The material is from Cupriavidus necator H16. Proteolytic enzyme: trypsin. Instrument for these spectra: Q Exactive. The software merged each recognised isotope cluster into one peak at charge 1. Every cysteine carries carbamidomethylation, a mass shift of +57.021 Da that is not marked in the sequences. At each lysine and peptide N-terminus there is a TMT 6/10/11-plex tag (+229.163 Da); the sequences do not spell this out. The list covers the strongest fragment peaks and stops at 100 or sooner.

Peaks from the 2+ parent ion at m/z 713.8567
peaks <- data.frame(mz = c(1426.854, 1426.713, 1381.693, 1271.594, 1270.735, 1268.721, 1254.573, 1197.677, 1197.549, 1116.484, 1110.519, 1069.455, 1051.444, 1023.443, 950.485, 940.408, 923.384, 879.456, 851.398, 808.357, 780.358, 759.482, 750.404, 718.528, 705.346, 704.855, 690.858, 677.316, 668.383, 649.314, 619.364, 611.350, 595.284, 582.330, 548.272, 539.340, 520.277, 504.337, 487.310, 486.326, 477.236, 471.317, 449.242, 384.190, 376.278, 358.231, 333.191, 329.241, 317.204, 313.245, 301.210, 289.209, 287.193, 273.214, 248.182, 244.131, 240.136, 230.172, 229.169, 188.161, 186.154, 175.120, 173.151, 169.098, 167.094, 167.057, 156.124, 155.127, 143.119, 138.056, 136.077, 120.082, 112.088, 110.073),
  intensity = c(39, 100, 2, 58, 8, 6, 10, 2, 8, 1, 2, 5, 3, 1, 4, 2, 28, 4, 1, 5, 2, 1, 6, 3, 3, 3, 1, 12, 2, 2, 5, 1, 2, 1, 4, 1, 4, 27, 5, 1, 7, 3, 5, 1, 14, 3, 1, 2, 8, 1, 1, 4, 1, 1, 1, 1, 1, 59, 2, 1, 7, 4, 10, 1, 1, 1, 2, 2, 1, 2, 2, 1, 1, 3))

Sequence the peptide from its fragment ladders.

Neutral mass 1425.699 Da (precursor m/z 713.8567, 2+).

Series: y; read from: C-terminus; start: water plus a proton (19.018):
y1 376.278: +357.260 = K(+229.16)
y2 504.337: +128.059 = Q
y3 619.364: +115.027 = D
y4 750.404: +131.040 = M
y5 879.456: +129.052 = E
y6 950.485: +71.029 = A
y7 1110.519: +160.034 = C(+57.02)
The gap from the last y ion to the whole peptide (MH+) is 316.19, which corresponds to S with the terminal +229.16

Beginning at a proton (1.007), read the b ions from the N-terminus:
b1 317.204: +316.197 = S with the terminal +229.16
b2 477.236: +160.032 = C(+57.02)
b3 548.272: +71.036 = A
b4 677.316: +129.044 = E
b5 808.357: +131.041 = M
b6 923.384: +115.027 = D
b7 1051.444: +128.060 = Q
Beyond the last b ion, up to the whole peptide (MH+, less water): 357.25 = K(+229.16)

The peptide in the match is SCAEMDQK, at 1425.700 Da by calculation.

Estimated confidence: 0.99
Explained peaks:
* 376.278 = y_1
* 504.337 = y_2
* 619.364 = y_3
* 750.404 = y_4
* 879.456 = y_5
* 950.485 = y_6
* 1110.519 = y_7
* 317.204 = b_1
* 477.236 = b_2
* 548.272 = b_3
* 677.316 = b_4
* 808.357 = b_5
* 923.384 = b_6
* 1051.444 = b_7
* 486.326 = y_2-H2O
* 487.310 = y_2-NH3
* 289.209 = a_1
* 449.242 = a_2
* 520.277 = a_3
* 780.358 = a_5
* 1023.443 = a_7
* 704.855 = prec-H2O++
* 705.346 = prec-NH3++
* 1426.713 = prec
* 230.172 = cleaved tag